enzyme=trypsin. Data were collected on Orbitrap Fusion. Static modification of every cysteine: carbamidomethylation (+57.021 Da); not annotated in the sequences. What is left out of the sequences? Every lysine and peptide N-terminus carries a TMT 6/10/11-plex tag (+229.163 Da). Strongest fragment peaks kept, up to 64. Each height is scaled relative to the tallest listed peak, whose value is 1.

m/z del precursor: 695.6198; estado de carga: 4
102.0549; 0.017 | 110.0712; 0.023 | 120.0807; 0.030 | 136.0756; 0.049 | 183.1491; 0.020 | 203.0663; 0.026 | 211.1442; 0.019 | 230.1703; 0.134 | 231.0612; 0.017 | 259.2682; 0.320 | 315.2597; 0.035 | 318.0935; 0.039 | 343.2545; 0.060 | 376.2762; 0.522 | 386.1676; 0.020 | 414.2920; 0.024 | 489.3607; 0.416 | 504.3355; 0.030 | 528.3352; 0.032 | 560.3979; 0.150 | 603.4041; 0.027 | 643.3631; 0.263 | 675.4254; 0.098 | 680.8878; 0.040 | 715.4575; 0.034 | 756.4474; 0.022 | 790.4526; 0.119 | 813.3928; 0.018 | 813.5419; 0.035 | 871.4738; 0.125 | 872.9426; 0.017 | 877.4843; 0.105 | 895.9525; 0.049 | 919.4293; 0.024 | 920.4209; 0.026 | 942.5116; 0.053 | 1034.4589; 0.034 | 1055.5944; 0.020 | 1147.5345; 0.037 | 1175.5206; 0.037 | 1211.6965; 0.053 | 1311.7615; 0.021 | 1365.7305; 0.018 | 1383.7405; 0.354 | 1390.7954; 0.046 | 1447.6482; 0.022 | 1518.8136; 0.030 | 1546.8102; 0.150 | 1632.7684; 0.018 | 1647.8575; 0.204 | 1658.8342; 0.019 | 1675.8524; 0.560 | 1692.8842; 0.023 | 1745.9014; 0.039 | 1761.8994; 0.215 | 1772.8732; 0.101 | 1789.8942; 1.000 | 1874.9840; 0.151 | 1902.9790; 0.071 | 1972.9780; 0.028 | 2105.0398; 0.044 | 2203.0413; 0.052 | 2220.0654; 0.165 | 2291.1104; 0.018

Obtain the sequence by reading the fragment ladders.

The precursor's neutral mass is 2778.450 Da, given m/z 695.6198 and charge 4+.

The y series goes from the C-terminus, and its starting value is water plus a proton (19.018):
y1 376.2762: +357.2584 = K(+229.16)
y2 489.3607: +113.0845 = L/I
y3 560.3979: +71.0372 = A
y4 675.4254: +115.0275 = D
y5 790.4526: +115.0272 = D
y6 877.4843: +87.0317 = S
What is left from the last y ion to MH+: 1901.97 = an unresolved gap

b series, read from the N-terminus, starting from a proton (1.007):
b1 343.2545: +342.2472 = L/I with the terminal +229.16
b2 414.2920: +71.0375 = A
b3 528.3352: +114.0432 = N
b4 643.3631: +115.0279 = D
b5 756.4474: +113.0843 = L/I
b6 871.4738: +115.0264 = D
b7 942.5116: +71.0378 = A
b8 1055.5944: +113.0828 = L/I
b9 1211.6965: +156.1021 = R
b11 1383.7405: +172.0440 = a gap that could be D + G
b12 1546.8102: +163.0697 = Y
b13 1675.8524: +129.0422 = E
b14 1789.8942: +114.0418 = N
b15 1902.9790: +113.0848 = L/I
b17 2105.0398: +202.0608 = a gap that could be A + M, or D + S
b18 2220.0654: +115.0256 = D
b19 2291.1104: +71.0450 = A
Step from the final b ion to the whole peptide (MH+ - H2O): 470.34 = a gap that could be K(+229.16) + L/I

What the steps support is LANDLDALR(172.0440 Da)YENLSDDALK; they leave the rest open. Leu and Ile weigh the same, so both are written L.

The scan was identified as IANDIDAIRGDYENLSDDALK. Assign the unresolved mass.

The gap of 172.0440 is GD, calculated 172.048.
Peptide mass: 2778.444 Da (calculated).

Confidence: confident
Peaks accounted for: 102.0549 = imm. E; 136.0756 = imm. Y; 203.0663 = int. SD; 230.1703 = whole tag; 231.0612 = int. DD; 315.2597 = a1; 318.0935 = int. SDD; 343.2545 = b1; 376.2762 = y1; 414.2920 = b2; 489.3607 = y2; 528.3352 = b3; 560.3979 = y3; 643.3631 = b4; 675.4254 = y4; 756.4474 = b5; 790.4526 = y5; 871.4738 = b6; 877.4843 = y6; 942.5116 = b7; 1055.5944 = b8; 1211.6965 = b9; 1365.7305 = b11-H2O; 1383.7405 = b11; 1518.8136 = a12; 1546.8102 = b12; 1647.8575 = a13; 1658.8342 = b13-NH3; 1675.8524 = b13; 1761.8994 = a14; 1772.8732 = b14-NH3; 1789.8942 = b14; 1874.9840 = a15; 1902.9790 = b15; 1972.9780 = b16-NH3; 2105.0398 = b17; 2203.0413 = b18-NH3; 2220.0654 = b18; 2291.1104 = b19